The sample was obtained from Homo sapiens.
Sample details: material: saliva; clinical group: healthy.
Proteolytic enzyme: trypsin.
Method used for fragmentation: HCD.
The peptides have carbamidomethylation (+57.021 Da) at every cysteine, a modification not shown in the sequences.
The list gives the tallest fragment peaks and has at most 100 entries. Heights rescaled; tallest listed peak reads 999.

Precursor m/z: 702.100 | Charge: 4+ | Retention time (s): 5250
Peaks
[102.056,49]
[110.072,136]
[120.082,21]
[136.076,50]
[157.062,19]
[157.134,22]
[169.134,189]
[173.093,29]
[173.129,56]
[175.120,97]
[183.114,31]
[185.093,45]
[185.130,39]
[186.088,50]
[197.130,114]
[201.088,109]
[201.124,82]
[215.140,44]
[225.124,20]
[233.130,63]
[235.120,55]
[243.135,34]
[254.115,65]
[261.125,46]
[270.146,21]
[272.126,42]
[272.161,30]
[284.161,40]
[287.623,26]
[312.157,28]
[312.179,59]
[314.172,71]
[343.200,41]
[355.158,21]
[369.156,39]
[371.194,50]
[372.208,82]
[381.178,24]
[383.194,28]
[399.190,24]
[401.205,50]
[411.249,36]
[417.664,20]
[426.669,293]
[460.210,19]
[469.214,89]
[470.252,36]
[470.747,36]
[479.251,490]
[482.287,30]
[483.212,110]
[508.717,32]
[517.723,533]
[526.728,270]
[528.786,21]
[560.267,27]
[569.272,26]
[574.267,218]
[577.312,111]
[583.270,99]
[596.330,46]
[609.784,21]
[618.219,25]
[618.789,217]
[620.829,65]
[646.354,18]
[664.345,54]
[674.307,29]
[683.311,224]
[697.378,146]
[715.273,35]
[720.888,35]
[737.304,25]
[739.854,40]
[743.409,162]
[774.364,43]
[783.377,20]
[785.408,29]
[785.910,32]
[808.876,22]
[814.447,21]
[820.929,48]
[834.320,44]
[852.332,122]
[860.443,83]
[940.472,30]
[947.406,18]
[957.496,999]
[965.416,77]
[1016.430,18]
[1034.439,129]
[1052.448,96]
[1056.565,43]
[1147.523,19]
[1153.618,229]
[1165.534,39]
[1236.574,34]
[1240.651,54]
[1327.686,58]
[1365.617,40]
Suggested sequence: HPSHDYDISLAELSSPVPYTNAVHR
Match confidence: 0.99
Formula: C124H185N35O40 | Species: Homo sapiens | Neutral mass: 2804.371 Da
Peak labels: immonium E at 102.056, immonium H at 110.072, immonium Y at 136.076, internal LA-CO at 157.134, internal PV-CO at 169.134, internal AE-CO at 173.093, internal IS-CO at 173.129, y1 at 175.120, internal IS-H2O at 183.114, internal PS at 185.093, internal LA at 185.130, internal NA at 186.088, internal PV at 197.130, internal AE at 201.088, internal IS at 201.124, internal EL-CO at 215.140, internal EL-H2O at 225.124, y6+++ at 233.130, b2 at 235.120, internal EL at 243.135, internal SSP-H2O at 254.115, internal PY at 261.125, internal SSP at 272.126, internal SLA at 272.161, internal SPV at 284.161, b5++ at 287.623, y2 at 312.179, internal LAE at 314.172, b6++ at 369.156, internal SSPV at 371.194, internal SLAE at 401.205, y3 at 411.249, b7-H2O++ at 417.664, b7++ at 426.669, y8++ at 479.251, y4 at 482.287, b8++ at 483.212, b9-H2O++ at 517.723, b9++ at 526.728, y9++ at 528.786, b10-H2O++ at 574.267, y10++ at 577.312, b10++ at 583.270, y5 at 596.330, b11-H2O++ at 609.784, b11++ at 618.789, y11++ at 620.829, y12++ at 664.345, b12-H2O++ at 674.307, b12++ at 683.311, y6 at 697.378, internal PSHDYD at 715.273, y13++ at 720.888, b6 at 737.304, b13++ at 739.854, b14-H2O++ at 774.364, b14++ at 783.377, y14++ at 785.408, y14++ M+1 at 785.910, y15++ at 820.929, b7-H2O at 834.320, b7 at 852.332, y7 at 860.443, y8-NH3 at 940.472, b8-H2O at 947.406, y8 at 957.496, b8 at 965.416, b9-H2O at 1034.439, b9 at 1052.448, y9 at 1056.565, b10-H2O at 1147.523, y10 at 1153.618, b10 at 1165.534, b11 at 1236.574, y11 at 1240.651, y12 at 1327.686, b12 at 1365.617